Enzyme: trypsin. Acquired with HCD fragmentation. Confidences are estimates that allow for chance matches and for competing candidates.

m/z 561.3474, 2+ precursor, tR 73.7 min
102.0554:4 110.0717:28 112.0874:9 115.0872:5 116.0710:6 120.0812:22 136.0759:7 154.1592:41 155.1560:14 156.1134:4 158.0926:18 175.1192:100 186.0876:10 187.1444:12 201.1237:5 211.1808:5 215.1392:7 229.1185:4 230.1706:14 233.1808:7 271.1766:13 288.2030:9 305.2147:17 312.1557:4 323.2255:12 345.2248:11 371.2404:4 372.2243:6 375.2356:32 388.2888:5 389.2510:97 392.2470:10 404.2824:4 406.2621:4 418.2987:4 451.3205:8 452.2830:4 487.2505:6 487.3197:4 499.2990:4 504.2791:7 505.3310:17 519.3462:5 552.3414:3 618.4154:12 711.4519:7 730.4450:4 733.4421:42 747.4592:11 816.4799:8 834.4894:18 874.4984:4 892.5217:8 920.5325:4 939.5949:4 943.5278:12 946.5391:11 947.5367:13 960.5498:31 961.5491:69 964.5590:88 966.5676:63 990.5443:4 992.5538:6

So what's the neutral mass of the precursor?
From (m/z − 1.00728) × 2 we get 1120.680 Da.

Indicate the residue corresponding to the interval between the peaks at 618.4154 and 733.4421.
A residue mass of 115.0269, that of aspartate (D), matches the observed gap of 115.0267.

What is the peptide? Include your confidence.
(tmtpro)-SLLDTLR (near certain)

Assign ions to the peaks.
m/z 112.09: imm. R-NH3
m/z 158.09: y1-NH3
m/z 175.12: y1
m/z 271.18: y2-NH3
m/z 288.20: y2
m/z 305.21: intact tag
m/z 371.24: y3-H2O
m/z 372.22: y3-NH3
m/z 389.25: y3
m/z 392.25: b1
m/z 487.25: y4-NH3
m/z 487.32: b2-H2O
m/z 504.28: y4
m/z 505.33: b2
m/z 552.34: parent-H2O 2+
m/z 618.42: b3
m/z 730.45: y6
m/z 733.44: b4
m/z 816.48: b5-H2O
m/z 834.49: b5

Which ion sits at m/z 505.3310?
The ion observed at m/z 505.3310 is b2. It represents the first 2 residues (SL), charge 1+.

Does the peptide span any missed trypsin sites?
Missed sites: 0.